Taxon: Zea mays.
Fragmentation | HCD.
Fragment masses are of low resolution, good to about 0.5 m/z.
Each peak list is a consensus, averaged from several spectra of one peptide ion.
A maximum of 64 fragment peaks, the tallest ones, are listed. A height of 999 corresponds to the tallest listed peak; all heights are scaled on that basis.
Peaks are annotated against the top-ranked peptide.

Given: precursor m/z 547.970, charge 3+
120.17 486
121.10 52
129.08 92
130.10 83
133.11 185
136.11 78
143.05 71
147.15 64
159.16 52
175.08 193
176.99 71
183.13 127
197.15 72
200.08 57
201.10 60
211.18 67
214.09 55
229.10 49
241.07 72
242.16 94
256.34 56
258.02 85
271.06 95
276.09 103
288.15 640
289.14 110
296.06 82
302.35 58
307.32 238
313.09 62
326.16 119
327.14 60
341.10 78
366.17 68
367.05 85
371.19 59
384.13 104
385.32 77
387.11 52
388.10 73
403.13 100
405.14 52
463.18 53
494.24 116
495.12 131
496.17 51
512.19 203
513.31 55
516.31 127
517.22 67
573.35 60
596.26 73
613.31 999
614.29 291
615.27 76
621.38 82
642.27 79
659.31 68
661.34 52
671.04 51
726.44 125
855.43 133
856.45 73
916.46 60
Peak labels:
- y1 +R, 175.08
- y2 +L, 288.15
- y3 +D, 403.13
- y4 +L, 516.31
- y5 +P, 613.31
- y5^2, 307.32
- y6 +I, 726.44
- y7 +E, 855.43
- b2 +QL, 242.16
- b3 +A, 313.09
- b4 +A, 384.13
- b5 +Q, 512.19
- b6 +F, 659.31
- b8 +QE, 916.46
- y2-NH3, 271.06
- y5-NH3, 596.26
- b3-NH3, 296.06
- b4-H2O, 366.17
- b4-NH3, 367.05
- b5-H2O, 494.24
- b5-NH3, 495.12
- b6-NH3, 642.27
- a2, 214.09
- imm. F, 120.17
- b5-NH3 13C, 496.17
- b5 13C, 513.31
- y5 13C, 614.29
- y7 13C, 856.45
ID: QLAAQFQEIPLDLR
Estimated probability: 99%
Other contenders: none in contention
PTMs: none
Calculated monoisotopic mass: 1640.8886 Da
Intensity explained: 65%
Cleavages seen: 12 of 13
Order not shown by the fragments: Q1-L2